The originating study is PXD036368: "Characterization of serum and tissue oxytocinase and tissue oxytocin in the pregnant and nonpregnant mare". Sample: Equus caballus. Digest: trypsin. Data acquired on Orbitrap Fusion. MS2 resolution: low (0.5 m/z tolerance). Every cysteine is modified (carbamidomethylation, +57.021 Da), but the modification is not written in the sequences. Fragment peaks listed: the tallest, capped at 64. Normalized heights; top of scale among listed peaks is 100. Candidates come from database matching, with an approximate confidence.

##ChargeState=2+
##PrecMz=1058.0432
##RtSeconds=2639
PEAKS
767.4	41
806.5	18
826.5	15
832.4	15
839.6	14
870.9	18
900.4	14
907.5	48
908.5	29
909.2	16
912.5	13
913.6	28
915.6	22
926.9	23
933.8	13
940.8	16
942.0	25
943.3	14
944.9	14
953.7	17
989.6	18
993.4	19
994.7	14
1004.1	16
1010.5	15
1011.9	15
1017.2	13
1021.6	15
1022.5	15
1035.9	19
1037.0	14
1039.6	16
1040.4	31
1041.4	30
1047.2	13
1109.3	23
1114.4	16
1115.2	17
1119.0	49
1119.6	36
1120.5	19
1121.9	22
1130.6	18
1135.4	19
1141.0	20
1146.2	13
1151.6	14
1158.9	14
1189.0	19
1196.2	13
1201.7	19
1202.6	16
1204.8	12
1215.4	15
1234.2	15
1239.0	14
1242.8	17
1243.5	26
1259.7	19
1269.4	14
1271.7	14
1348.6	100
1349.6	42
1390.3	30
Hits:
1. VADPVDAVPQLQDCSIFIK	uncertain
Observed mass: 2114.072 Da
Peaks accounted for:
- y11 or b13, 1348.6
- y6 or b8, 767.4
- y16²⁺, 915.6
- y8-NH3, 993.4
- y8, 1010.5